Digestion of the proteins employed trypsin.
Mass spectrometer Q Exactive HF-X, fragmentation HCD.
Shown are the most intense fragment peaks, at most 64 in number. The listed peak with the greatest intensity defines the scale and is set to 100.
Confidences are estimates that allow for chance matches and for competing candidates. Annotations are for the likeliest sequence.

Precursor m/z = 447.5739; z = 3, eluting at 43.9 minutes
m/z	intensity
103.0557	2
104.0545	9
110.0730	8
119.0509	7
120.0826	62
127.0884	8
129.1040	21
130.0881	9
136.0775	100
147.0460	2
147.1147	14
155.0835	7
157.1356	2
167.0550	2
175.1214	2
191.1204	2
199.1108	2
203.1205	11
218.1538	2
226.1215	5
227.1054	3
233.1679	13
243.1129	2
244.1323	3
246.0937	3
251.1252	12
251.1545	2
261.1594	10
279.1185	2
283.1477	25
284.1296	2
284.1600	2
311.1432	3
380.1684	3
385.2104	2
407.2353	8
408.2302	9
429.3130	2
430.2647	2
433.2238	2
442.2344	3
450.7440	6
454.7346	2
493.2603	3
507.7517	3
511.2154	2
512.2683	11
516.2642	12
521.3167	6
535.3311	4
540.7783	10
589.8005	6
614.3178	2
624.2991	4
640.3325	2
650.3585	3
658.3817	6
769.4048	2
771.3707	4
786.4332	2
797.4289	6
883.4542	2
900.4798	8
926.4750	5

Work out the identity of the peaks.
136.0775 [Imm-Y]; 120.0826 [Imm-F]; 129.1040 [y1-18]; 147.1147 [y1]; 233.1679 [a2]; 512.2683 [y8^2]; 540.7783 [y9^2]; 130.0881 [y1-17]; 127.0884 [int. GP-28]; 407.2353 [y3]; 155.0835 [int. GP]; 797.4289 [y6]; 926.4750 [y7]; 535.3311 [y4]; 244.1323 [int. DK]; 227.1054 [int. PE]; 507.7517 [b9-17^2]; 650.3585 [y5]; 284.1296 [int. GPE]; 199.1108 [int. PE-28]; 614.3178 [y10^2]; 454.7346 [y7-18^2]

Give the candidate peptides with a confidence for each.
  LFGPEFDKPYK, high, 99%
Probably co-isolated: YFMNQHLFNK (3+), giving 261.1594 [y2]; 311.1432 [b2]; 408.2302 [y3]; 521.3167 [y4]; 786.4332 [y6]; 900.4798 [y7]